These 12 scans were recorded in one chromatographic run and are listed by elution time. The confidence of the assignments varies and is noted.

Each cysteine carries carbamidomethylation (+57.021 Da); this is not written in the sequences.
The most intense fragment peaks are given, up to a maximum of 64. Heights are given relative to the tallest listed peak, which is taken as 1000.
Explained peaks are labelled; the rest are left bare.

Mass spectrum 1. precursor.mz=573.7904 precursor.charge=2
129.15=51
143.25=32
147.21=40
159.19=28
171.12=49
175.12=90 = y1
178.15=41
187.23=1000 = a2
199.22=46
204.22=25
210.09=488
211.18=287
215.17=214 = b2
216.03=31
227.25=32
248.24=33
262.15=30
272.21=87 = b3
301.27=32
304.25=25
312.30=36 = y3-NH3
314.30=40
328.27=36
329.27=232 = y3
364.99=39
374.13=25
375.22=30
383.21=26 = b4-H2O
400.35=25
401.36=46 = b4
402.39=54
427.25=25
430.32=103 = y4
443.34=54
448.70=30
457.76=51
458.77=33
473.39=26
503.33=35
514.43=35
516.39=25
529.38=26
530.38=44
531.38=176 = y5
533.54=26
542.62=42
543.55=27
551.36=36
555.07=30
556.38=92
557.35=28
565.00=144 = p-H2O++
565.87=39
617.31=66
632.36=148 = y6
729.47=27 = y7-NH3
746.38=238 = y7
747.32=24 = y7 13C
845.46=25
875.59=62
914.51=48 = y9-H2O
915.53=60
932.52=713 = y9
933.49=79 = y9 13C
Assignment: TLGENTTTPGR
Match confidence: 99%
Molecular formula: C46H79N15O19
Theoretical neutral mass: 1145.5677 Da
Order not fixed by the main ion series: T1-L2, P9-G10

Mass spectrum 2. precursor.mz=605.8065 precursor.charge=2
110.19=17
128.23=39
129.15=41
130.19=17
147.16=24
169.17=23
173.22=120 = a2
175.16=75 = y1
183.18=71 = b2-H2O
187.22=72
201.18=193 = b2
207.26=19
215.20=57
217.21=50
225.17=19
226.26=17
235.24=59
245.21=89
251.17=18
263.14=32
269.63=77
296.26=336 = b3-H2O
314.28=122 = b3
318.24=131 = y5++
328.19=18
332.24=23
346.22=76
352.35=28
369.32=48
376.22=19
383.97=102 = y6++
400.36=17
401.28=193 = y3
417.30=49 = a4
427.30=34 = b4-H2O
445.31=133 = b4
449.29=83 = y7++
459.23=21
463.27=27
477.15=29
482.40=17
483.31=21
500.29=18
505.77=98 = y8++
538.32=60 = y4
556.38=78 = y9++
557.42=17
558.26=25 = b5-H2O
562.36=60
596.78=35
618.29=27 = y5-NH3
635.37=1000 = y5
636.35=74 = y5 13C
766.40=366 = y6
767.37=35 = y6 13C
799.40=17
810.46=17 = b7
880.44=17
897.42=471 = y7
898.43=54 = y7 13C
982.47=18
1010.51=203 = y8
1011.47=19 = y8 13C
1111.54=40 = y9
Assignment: VTIMMPHPER
Match confidence: 99%
Molecular formula: C52H87N15O14S2
Theoretical neutral mass: 1209.5998 Da
Order not fixed by the main ion series: P8-E9

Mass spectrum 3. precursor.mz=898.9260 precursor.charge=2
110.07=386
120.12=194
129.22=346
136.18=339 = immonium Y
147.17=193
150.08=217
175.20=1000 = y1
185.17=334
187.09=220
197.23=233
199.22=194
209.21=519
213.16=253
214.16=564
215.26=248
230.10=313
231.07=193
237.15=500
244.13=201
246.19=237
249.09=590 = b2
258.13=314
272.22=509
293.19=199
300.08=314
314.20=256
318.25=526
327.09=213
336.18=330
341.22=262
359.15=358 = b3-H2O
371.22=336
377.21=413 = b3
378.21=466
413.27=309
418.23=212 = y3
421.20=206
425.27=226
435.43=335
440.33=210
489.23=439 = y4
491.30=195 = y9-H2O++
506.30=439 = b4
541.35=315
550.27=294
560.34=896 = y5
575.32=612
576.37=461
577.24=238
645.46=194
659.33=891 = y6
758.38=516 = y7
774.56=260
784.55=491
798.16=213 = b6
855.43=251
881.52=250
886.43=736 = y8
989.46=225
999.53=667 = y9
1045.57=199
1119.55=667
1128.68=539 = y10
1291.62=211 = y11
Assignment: TM[Oxidation]QEYELQVVAAQDR
Match confidence: 99%
Molecular formula: C75H121N21O28S
Theoretical neutral mass: 1795.8411 Da
Order not fixed by the main ion series: T1-M2, Q13-D14

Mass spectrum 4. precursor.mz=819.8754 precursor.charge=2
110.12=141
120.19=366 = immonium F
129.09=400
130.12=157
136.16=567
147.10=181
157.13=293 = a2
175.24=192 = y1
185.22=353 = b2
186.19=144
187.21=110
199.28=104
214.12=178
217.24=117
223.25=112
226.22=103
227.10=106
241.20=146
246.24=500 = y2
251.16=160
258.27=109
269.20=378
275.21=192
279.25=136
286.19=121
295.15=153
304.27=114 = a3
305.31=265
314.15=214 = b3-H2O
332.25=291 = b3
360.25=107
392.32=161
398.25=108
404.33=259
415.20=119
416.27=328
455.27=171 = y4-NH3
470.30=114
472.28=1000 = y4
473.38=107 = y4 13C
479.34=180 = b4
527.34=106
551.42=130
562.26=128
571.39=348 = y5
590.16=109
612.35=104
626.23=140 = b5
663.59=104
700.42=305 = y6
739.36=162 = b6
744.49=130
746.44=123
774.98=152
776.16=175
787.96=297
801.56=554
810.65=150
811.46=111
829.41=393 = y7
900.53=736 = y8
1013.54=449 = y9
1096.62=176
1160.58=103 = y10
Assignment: SPFM[Oxidation]M[Oxidation]LAEEVPEAR
Match confidence: 99%
Molecular formula: C70H111N17O24S2
Theoretical neutral mass: 1637.7429 Da
Order not fixed by the main ion series: S1-P2, P11-E12

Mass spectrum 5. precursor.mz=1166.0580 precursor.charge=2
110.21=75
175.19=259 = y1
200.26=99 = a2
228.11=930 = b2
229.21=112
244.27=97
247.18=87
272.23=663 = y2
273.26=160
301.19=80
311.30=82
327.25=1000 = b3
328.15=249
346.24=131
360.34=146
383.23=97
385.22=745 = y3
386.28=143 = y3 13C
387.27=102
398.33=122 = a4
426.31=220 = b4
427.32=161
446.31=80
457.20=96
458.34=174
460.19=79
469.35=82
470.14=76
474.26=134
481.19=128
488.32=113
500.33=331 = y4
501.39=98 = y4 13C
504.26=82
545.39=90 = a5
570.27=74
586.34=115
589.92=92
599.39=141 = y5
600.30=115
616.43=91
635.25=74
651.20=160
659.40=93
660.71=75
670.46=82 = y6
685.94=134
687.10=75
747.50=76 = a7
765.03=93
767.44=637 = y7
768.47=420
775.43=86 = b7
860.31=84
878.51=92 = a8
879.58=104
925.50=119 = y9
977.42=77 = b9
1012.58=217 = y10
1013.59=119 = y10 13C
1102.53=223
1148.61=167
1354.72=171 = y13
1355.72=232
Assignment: VQVVM[Oxidation]SDMAPNMSGTPAVDIPR
Match confidence: 65%
Other possibilities: VQVVMSDM[Oxidation]APNMSGTPAVDIPR 30%
Localization is not certain.

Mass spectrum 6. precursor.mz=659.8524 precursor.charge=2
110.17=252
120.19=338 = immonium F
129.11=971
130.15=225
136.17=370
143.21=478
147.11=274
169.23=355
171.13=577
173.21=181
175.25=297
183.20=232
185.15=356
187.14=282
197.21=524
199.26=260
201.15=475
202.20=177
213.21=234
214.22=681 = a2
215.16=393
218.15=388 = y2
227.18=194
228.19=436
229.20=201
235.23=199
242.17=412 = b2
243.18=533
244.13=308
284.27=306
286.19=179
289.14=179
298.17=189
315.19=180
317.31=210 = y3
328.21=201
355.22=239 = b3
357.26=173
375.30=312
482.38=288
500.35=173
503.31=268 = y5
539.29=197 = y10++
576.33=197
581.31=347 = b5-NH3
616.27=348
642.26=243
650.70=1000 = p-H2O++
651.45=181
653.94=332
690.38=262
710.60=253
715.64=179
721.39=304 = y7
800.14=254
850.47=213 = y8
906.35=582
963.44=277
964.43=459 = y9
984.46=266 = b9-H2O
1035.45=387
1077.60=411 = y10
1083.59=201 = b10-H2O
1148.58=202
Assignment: QLLNEAFGEVKA
Match confidence: 99%
Molecular formula: C59H95N15O19
Theoretical neutral mass: 1317.6929 Da
Order not fixed by the main ion series: Q1-L2, A6-F7, G8-E9, K11-A12

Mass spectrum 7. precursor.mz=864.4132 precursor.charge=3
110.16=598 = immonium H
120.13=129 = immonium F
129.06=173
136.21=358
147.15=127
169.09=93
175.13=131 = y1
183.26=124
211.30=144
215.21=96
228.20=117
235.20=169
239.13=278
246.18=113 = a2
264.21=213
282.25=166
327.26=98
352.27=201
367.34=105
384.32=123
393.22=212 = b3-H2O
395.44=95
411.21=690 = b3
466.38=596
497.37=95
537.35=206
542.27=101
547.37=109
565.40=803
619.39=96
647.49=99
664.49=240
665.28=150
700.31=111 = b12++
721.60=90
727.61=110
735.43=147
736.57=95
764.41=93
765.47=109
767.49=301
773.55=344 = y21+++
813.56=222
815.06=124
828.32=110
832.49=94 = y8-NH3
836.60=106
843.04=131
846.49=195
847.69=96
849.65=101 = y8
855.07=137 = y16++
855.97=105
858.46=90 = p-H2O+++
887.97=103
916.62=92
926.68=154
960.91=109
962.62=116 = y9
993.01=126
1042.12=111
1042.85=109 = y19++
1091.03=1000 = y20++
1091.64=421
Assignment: SWHPTCNAAAFRDDIIAGFANTR
Match confidence: 90%
Molecular formula: C113H167N35O34S
Theoretical neutral mass: 2590.2135 Da
Order not fixed by the main ion series: S1-W2, T5-N7, A8-R12, I16-T22

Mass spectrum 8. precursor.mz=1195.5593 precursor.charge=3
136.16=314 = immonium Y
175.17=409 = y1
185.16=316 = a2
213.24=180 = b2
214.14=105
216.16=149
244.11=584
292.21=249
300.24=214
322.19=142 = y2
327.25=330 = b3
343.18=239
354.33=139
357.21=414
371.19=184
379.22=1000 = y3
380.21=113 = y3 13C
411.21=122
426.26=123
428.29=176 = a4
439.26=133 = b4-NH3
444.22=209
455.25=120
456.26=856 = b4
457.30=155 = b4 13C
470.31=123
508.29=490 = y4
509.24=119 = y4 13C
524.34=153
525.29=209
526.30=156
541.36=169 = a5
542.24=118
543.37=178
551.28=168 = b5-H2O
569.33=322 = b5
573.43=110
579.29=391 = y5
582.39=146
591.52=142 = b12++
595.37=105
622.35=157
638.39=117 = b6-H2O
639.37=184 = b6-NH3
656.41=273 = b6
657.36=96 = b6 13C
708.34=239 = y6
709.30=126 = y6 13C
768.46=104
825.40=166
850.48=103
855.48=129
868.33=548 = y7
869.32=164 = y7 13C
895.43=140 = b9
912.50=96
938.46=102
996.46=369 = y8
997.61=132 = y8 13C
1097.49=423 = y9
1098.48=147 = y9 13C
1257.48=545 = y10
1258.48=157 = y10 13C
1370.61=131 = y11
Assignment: IVNEISPAANTALEGLYQSGDALCTQCEAEGFR
Match confidence: 99%
Molecular formula: C151H238N42O55S2
Theoretical neutral mass: 3583.6559 Da
Order not fixed by the main ion series: I1-V2, P7-A9, N10-A12, L13-A22

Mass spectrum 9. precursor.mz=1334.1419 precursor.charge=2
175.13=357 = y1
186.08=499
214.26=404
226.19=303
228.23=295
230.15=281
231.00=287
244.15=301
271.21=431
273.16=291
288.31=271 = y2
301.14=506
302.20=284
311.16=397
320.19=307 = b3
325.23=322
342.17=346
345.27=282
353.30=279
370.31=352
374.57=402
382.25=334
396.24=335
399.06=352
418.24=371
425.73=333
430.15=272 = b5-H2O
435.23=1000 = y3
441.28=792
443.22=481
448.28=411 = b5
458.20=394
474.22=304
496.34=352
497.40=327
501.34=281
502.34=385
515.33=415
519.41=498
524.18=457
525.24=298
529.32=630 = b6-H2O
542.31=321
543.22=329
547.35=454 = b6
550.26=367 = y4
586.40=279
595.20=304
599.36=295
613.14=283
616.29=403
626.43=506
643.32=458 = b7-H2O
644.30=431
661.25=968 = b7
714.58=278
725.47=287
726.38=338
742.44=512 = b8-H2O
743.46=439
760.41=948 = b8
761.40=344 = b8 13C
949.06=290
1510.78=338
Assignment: FATAGVNVPDSVFYTSAM[Oxidation]ATADFLR
Match confidence: 90%
Molecular formula: C120H179N29O38S
Theoretical neutral mass: 2666.2687 Da
Order not fixed by the main ion series: F1-T3, A4-G5, P9-A21

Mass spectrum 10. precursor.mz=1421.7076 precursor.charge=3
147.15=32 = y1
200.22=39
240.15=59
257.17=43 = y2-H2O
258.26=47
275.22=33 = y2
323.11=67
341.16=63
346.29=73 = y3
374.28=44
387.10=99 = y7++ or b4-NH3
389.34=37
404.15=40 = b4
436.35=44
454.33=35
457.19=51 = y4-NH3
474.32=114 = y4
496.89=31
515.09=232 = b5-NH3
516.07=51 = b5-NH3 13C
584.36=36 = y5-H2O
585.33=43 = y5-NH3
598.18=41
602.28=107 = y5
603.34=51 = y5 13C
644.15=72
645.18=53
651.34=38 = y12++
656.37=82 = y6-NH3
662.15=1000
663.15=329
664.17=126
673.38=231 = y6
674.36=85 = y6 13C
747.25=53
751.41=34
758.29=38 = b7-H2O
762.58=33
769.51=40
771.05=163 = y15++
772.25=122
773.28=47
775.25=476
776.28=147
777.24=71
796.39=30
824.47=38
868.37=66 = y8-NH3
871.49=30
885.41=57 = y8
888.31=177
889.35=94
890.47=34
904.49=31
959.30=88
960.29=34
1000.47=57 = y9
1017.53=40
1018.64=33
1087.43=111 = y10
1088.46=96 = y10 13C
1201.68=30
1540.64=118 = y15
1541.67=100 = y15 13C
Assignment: CGDAQMLLAEEQTQLAHLNNTAVTIPAATLSDLVAQQAQK
Match confidence: 90%
Molecular formula: C180H300N52O63S2
Theoretical neutral mass: 4262.1311 Da
Order not fixed by the main ion series: C1-A4, Q5-I25, P26-A28, T29-L30, L33-V34

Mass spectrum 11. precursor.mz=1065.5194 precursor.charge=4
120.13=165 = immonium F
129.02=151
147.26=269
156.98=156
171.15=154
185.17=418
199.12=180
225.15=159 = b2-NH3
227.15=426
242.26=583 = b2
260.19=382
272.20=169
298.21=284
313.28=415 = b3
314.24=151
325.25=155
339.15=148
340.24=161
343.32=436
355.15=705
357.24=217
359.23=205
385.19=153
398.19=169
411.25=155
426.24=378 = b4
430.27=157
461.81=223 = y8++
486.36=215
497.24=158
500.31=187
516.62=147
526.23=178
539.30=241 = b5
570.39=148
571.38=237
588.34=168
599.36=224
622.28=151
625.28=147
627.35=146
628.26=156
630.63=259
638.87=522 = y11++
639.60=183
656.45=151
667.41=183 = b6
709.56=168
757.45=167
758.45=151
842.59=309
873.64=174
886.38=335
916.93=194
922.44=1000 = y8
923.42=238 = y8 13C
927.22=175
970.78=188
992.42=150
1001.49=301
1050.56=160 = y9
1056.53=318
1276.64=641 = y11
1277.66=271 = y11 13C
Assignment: IQAILQAFEEIFGEGSCHITPVAVESGVPEQPFGSEETR
Match confidence: 90%
Molecular formula: C188H288N48O63S
Theoretical neutral mass: 4258.0529 Da
Order not fixed by the main ion series: I1-Q2, A7-V28, P29-E30, P32-R39

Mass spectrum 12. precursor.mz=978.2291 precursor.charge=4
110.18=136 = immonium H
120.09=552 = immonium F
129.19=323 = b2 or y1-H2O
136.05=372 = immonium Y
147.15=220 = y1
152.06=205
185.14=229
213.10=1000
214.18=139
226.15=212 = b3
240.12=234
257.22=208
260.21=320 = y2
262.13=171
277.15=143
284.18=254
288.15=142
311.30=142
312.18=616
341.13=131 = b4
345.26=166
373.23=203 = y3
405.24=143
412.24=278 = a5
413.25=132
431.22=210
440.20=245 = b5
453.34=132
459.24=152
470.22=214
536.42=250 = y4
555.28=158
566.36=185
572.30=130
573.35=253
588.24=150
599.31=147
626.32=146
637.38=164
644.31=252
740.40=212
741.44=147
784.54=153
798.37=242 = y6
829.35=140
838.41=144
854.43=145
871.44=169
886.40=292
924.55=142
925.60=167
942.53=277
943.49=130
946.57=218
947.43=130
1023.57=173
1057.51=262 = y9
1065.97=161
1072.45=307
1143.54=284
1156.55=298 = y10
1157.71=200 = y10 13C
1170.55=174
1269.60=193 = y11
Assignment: GAPDVFEQFNAAVQKLEEIQECHLVSGDFDYLLK
Match confidence: 90%
Molecular formula: C176H265N43O56S
Theoretical neutral mass: 3908.8931 Da
Order not fixed by the main ion series: G1-P3, F6-H23, S26-D28, F29-D30

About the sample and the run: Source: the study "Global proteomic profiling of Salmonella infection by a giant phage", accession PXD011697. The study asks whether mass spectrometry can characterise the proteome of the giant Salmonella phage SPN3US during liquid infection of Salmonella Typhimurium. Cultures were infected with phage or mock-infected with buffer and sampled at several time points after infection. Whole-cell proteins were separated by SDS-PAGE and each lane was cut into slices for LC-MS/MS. The protein sample was treated with trypsin for digestion. Source instrument: Orbitrap Fusion Lumos. Fragment m/z values are accurate only to about 0.5.